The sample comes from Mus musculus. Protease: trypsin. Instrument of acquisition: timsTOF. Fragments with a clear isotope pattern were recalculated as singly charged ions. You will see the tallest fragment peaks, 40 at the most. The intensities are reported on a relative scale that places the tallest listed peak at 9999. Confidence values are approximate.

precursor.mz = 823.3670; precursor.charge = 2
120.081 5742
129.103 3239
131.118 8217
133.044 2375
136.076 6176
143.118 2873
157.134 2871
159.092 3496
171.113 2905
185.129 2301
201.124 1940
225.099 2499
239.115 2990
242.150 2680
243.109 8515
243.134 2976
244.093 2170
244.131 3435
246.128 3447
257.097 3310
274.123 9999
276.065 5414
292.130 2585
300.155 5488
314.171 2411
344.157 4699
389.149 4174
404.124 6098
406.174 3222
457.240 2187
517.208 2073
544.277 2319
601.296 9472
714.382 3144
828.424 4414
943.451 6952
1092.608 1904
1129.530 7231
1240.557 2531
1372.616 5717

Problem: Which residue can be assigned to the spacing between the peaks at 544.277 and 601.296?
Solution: The observed gap, 57.019, agrees with the residue mass of glycine (G), 57.021.

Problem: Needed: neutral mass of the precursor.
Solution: Neutral mass = 2 × (m/z − 1.00728) = 1644.719 Da.

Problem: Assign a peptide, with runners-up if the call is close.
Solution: IC[+57.0215]DQWDNLGSLTHS
P(correct): 99%

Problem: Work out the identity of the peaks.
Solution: y2 243.109 | y3 344.157 | y4 457.240 | y5 544.277 | y6 601.296 | y7 714.382 | y8 828.424 | y9 943.451 | y10 1129.530 | y12 1372.616 | b2 274.123 | b3 389.149 | b4 517.208 | y2-H2O 225.099 | y11-NH3 1240.557 | a2 246.128 | int(LG-CO) 143.118 | int(LG) 171.113 | int(SL) 201.124 | int(TH) 239.115 | int(DQ) 244.093 | int(C[+57.0215]D) 276.065 | int(C[+57.0215]DQ) 404.124 | immonium C(cam) 133.044 | immonium W 159.092

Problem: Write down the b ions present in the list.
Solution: b2, b3 and b4.

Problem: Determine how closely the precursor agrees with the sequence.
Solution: The computed m/z is 823.3674; the error is therefore -0.5 ppm.

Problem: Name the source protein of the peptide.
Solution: Alpha-actinin-4 (Actn4, P57780), residues 499 to 512.

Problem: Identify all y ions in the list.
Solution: y2, y3, y4, y5, y6, y7, y8, y9, y10 and y12.